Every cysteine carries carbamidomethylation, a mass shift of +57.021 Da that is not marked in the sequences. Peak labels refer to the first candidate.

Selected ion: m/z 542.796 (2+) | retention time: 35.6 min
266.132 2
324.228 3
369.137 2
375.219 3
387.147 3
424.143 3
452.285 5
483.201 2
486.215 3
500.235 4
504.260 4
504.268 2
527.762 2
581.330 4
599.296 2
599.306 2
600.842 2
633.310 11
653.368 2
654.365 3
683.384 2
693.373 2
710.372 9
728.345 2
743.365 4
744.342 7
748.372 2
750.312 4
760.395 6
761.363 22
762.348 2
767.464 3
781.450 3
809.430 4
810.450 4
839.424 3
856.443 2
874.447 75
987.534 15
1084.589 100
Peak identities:
b3 324.228
y3 375.219
b4 452.285
internal QEEV 486.215
internal IQEE 500.235
y4 504.268
b5 581.330
y5 633.310
b6 710.372
y6-18 743.365
y6-17 744.342
y6 761.363
a7 781.450
b7 809.430
y7-18 856.443
y7 874.447
y8 987.534
parent 1084.589
Possible identities:
1. PIIQEEVEK (99%)
Molecular formula: C48H81N11O17; Intensity explained: 83%; Bonds covered: 7 of 8; Source protein: Chaperone protein DnaK (dnaK, A0A3M7LBM4); Taxon: Chryseobacterium nematophagum; Neutral mass: 1083.577 Da; Cleavage: one end was not made by the enzyme; Residues the ladder does not order: E8-K9

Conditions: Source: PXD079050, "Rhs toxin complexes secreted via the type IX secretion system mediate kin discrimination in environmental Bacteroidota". Sample species: Chryseobacterium nematophagum. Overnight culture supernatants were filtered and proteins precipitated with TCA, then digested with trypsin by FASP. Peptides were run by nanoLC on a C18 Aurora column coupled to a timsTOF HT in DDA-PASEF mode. Sample details: material: culture supernatant (secreted proteins); genotype: wild type; time: overnight culture; extract: TCA precipitation. Digestion enzyme: trypsin. The instrument used was timsTOF HT.